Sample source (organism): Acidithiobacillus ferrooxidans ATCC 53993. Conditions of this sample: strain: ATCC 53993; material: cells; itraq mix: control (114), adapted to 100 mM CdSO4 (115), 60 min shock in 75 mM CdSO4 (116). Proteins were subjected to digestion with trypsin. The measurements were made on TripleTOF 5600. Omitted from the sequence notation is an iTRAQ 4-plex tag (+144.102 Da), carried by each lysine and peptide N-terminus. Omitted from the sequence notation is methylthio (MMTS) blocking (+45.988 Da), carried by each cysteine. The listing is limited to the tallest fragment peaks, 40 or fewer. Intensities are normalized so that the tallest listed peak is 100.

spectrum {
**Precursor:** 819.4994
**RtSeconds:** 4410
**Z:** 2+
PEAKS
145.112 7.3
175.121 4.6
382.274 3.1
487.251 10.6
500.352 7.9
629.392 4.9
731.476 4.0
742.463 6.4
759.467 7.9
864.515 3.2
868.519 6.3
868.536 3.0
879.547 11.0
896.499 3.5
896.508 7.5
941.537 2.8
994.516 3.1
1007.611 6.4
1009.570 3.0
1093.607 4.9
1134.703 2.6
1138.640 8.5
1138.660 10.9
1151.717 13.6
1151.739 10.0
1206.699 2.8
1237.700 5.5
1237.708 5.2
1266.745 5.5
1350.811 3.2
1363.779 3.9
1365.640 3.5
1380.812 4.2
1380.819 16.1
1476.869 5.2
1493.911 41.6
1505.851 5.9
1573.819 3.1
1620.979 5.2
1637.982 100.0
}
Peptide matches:
- INDKHIEVILR: high
Mass error: -1.6 ppm | Cleavages seen: 10 of 10 | From protein: DNA-directed RNA polymerase subunit beta' (rpoC, A0A179B8W5)
Annotated peaks: p at 1637.982; y7 at 879.547; y8 at 1151.739; b7 at 1138.640; b4 at 759.467; y4 at 500.352; b5 at 896.508; a5 at 868.519; y9 at 1266.745; b8 at 1237.708; y5 at 629.392; y1 at 175.121; y10 at 1380.812; y10-NH3 at 1363.779; b9 at 1350.811; y8-NH3 at 1134.703